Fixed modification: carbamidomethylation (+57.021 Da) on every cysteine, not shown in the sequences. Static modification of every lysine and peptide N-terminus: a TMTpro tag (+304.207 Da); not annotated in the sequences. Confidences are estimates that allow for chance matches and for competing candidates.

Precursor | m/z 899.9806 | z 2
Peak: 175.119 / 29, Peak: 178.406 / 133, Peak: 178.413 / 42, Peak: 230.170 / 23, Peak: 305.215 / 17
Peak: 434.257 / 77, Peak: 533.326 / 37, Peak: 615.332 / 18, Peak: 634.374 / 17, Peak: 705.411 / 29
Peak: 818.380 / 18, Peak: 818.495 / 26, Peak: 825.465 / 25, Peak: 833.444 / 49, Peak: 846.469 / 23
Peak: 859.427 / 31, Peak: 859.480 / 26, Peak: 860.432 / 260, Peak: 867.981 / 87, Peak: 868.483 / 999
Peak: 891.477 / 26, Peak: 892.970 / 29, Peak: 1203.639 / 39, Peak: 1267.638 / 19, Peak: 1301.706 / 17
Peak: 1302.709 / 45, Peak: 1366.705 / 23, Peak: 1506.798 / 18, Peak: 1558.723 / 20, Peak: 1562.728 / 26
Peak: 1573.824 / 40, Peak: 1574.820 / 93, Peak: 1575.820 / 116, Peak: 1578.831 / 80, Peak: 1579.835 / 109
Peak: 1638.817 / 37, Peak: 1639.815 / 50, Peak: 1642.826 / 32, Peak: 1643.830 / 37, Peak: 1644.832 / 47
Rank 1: EVTALTSQTEM(ox)LR
How sure: probable, 90%
Alternative assignments: none found
Theoretical neutral mass: 1797.9467 Da; Precursor error: -0.0 ppm; Intensity explained: 12%; Bond coverage: 6 of 12; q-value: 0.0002; Organism: Homo sapiens; Observed mass: 1797.947 Da; Residues whose order the peaks leave open: T6-L12
Ions assigned:
Peak: 175.119 / 29 y1, Peak: 178.406 / 133 ?, Peak: 178.413 / 42 ?, Peak: 230.170 / 23 ?, Peak: 305.215 / 17 whole tag
Peak: 434.257 / 77 b1, Peak: 533.326 / 37 b2, Peak: 615.332 / 18 ?, Peak: 634.374 / 17 b3, Peak: 705.411 / 29 b4
Peak: 818.380 / 18 ?, Peak: 818.495 / 26 b5, Peak: 825.465 / 25 ?, Peak: 833.444 / 49 ?, Peak: 846.469 / 23 ?
Peak: 859.427 / 31 ?, Peak: 859.480 / 26 ?, Peak: 860.432 / 260 ?, Peak: 867.981 / 87 parent-64(2+), Peak: 868.483 / 999 ?
Peak: 891.477 / 26 ?, Peak: 892.970 / 29 ?, Peak: 1203.639 / 39 ?, Peak: 1267.638 / 19 ?, Peak: 1301.706 / 17 y12-64
Peak: 1302.709 / 45 ?, Peak: 1366.705 / 23 ?, Peak: 1506.798 / 18 ?, Peak: 1558.723 / 20 ?, Peak: 1562.728 / 26 ?
Peak: 1573.824 / 40 ?, Peak: 1574.820 / 93 ?, Peak: 1575.820 / 116 ?, Peak: 1578.831 / 80 ?, Peak: 1579.835 / 109 ?
Peak: 1638.817 / 37 ?, Peak: 1639.815 / 50 ?, Peak: 1642.826 / 32 ?, Peak: 1643.830 / 37 ?, Peak: 1644.832 / 47 ?

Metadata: Species: Homo sapiens. Sample conditions: strain: HCT116; material: cell lysate; extract: soluble fraction after 48-58 °C heat gradient; multiplexed treatments: water control, O-acetyl-ADP-ribose, ADP-ribose, nicotinamide, NAD, AMP (1 mM each). Digested with trypsin. For these measurements the instrument was Orbitrap Fusion Lumos and fragmentation was done by HCD.